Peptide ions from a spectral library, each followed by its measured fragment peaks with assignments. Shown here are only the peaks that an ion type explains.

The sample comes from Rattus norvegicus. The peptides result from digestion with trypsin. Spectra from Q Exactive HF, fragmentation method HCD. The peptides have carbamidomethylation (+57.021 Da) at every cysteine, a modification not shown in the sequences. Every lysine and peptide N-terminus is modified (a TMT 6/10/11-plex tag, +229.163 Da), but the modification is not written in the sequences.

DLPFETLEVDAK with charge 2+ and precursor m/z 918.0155
• 102.055 = 17.0 "immonium E"
• 120.081 = 10.7 "immonium F"
• 230.170 = 85.8 "tag ion"
• 345.197 = 73.6 "b1"
• 376.276 = 47.4 "y1"
• 430.288 = 28.1 "a2"
• 447.314 = 100.0 "y2"
• 458.283 = 85.1 "b2"
• 562.343 = 23.2 "y3"
• 661.409 = 21.7 "y4"
• 702.405 = 11.3 "b4"
• 790.448 = 17.9 "y5"
• 803.455 = 8.1 "a5"
• 831.449 = 20.3 "b5"
• 903.537 = 12.1 "y6"
• 909.011 = 16.6 "parent-H2O++"
• 932.491 = 11.6 "b6"
• 1004.579 = 16.7 "y7"
• 1133.636 = 9.3 "y8"
• 1174.625 = 15.4 "b8"
• 1273.698 = 7.4 "b9"
• 1377.750 = 38.8 "y10"
• 1388.717 = 28.2 "b10"
• 1459.752 = 7.5 "b11"
Estimated confidence: 99%

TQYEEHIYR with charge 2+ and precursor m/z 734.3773
• 110.072 = 65.9 "immonium H"
• 136.076 = 20.5 "immonium Y"
• 175.119 = 79.0 "y1"
• 230.171 = 100.0 "tag ion"
• 331.220 = 19.2 "b1"
• 500.243 = 9.9 "b6-H2O++"
• 509.243 = 44.5 "b6++"
• 588.325 = 38.1 "y4"
• 717.367 = 34.8 "y5"
• 725.366 = 37.2 "parent-H2O++"
• 880.423 = 40.4 "b5"
• 1017.487 = 18.4 "b6"
• 1120.486 = 11.8 "y8-NH3"
• 1130.575 = 18.8 "b7"
• 1137.512 = 11.9 "y8"
• 1293.635 = 15.3 "b8"
Estimated confidence: 98%